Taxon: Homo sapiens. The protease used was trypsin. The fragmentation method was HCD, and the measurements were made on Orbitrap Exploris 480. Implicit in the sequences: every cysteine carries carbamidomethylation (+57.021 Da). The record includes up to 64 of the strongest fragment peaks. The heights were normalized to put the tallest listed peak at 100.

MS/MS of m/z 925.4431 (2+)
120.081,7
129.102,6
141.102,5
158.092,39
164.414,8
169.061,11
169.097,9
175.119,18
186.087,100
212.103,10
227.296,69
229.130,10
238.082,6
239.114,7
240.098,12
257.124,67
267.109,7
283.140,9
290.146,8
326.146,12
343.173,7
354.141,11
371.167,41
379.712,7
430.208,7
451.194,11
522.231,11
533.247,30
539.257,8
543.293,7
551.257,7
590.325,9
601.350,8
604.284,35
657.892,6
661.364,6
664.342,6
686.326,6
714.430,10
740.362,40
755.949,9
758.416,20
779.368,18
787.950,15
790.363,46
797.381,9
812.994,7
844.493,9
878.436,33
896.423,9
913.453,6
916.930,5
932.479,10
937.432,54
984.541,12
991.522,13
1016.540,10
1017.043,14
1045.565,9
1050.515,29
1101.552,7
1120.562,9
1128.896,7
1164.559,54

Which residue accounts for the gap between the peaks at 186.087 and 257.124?
The gap amounts to 71.037; the matching residue is alanine (A) at residue mass 71.037.

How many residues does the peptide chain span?
Number of residues: 16.

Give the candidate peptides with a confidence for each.
#1 NAANPAFNLFWAGWDR, secure

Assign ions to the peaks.
120.081 = immonium F | 141.102 = int(PA-CO) | 158.092 = a2 | 169.061 = b2-NH3 | 169.097 = int(PA) | 175.119 = y1 | 186.087 = b2 | 212.103 = int(NP) | 229.130 = a3 | 239.114 = b3-H2O | 240.098 = b3-NH3 | 257.124 = b3 | 283.140 = int(ANP) | 290.146 = y2 | 343.173 = a4 | 354.141 = b4-NH3 | 371.167 = b4 | 430.208 = int(NPAF) | 451.194 = b5-NH3 | 522.231 = b6-NH3 | 533.247 = y4 | 539.257 = b6 | 543.293 = int(PAFNL) | 604.284 = y5 | 686.326 = b7 | 740.362 = y12^2 | 790.363 = y6 | 797.381 = y13^2 | 896.423 = b9-NH3 | 913.453 = b9 | 916.930 = p-NH3^2 | 937.432 = y7 | 1050.515 = y8 | 1164.559 = y9